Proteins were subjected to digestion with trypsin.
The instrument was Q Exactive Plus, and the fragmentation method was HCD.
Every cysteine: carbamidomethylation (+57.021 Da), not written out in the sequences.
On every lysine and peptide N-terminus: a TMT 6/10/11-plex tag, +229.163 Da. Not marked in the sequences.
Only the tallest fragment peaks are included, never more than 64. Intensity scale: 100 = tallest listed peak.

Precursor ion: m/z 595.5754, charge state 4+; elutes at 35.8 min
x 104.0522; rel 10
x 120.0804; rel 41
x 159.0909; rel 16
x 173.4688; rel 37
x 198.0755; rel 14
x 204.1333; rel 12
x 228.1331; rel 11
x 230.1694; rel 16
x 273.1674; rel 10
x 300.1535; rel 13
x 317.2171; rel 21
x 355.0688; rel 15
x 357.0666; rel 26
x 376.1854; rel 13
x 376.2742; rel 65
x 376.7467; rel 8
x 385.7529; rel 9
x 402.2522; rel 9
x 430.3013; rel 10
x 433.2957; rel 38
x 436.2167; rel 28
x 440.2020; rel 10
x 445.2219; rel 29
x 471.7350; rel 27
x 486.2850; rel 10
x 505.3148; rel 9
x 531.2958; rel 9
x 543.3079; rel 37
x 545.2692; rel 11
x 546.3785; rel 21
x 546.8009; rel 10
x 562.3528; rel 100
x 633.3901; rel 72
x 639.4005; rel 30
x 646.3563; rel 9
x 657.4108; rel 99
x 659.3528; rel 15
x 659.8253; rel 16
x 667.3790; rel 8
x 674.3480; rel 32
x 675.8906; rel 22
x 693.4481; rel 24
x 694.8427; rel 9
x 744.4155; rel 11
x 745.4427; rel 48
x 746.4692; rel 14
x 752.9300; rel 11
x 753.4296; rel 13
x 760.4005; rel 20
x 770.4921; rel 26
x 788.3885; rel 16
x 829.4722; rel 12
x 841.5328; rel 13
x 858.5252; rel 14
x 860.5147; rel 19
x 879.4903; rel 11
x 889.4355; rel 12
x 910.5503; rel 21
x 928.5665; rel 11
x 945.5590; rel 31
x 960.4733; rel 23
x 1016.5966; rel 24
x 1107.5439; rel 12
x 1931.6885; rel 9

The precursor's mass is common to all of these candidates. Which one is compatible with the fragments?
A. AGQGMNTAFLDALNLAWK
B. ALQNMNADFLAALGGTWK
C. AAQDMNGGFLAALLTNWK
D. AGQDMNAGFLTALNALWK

A = AGQGMNTAFLDALNLAWK. Matching b and y ions: 12 for A, 2 for B, 2 for C and 5 for D.

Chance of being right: 99%
Assigned peaks: 562.3528: y2 | 633.3901: y3 | 376.2742: y1 | 120.0804: F immonium | 543.3079: b4 | 674.3480: b5 | 960.4733: b8 | 860.5147: y5 | 230.1694: intact tag | 159.0909: W immonium | 788.3885: b6 | 746.4692: y4 | 376.1854: int FLD | 300.1535: int LDA | 1107.5439: b9 | 889.4355: b7 | 273.1674: y2-NH3++ | 104.0522: M immonium | 486.2850: b3 | 646.3563: a5